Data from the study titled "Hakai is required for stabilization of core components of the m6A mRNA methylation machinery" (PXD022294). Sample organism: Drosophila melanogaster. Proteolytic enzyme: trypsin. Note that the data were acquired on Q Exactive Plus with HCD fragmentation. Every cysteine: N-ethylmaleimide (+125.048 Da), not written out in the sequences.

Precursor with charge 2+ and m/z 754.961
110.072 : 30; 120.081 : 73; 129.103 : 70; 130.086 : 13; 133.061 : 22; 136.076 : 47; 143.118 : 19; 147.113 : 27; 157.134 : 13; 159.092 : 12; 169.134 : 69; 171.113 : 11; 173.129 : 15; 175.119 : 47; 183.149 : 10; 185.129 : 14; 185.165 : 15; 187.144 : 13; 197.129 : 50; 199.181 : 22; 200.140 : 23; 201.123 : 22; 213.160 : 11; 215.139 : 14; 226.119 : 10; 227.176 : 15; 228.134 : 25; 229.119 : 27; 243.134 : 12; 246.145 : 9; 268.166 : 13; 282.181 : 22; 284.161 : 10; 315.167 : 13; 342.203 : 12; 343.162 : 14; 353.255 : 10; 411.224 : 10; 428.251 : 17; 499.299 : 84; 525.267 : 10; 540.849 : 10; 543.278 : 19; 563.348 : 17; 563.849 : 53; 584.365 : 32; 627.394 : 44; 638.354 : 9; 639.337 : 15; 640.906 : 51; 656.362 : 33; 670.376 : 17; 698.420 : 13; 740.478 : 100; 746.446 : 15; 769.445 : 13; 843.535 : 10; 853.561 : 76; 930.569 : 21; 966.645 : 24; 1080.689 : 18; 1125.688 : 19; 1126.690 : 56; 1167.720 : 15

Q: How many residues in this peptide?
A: Residue count: 13.

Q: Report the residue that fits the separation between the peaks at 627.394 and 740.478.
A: A difference of 113.084 is observed; it matches leucine or isoleucine (L/I), residue mass 113.084.

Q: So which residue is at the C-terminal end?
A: R (arginine).

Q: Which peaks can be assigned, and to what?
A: y1+ = 175.119, y4+ = 499.299, y5+ = 627.394, y6+ = 740.478, y7+ = 853.561, y8+ = 966.645, y9+ = 1080.689, y9++ = 540.849, y10+ = 1167.720, y10++ = 584.365, y11++ = 640.906, y12++ = 698.420, b2+ = 229.119, b3+ = 342.203, b5+ = 543.278, b6+ = 656.362, b7+ = 769.445, b4-H2O+ = 411.224, b5-H2O+ = 525.267, b6-H2O+ = 638.354, b6-NH3+ = 639.337, a2+ = 201.123, p-NH3++ = 746.446, internal PV-CO = 169.134, internal PV = 197.129, internal LI-CO = 199.181, internal NL-CO = 200.140, internal LI = 227.176, internal NL = 228.134, internal LSN = 315.167, internal LSNL = 428.251

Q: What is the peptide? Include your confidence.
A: LDLSNLIIKPVQR
How sure: near certain

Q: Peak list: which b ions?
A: b2, b3, b5, b6 and b7.

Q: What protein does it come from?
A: Trio (trio, Q7KY09), residues 2067 to 2079 (not unique: other genes encoding it, 2).

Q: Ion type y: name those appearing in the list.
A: y1, y4, y5, y6, y7, y8, y9, y10, y11 and y12.

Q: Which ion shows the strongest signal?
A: It is y6+ at m/z 740.478: the last 6 residues (IKPVQR), charge 1+.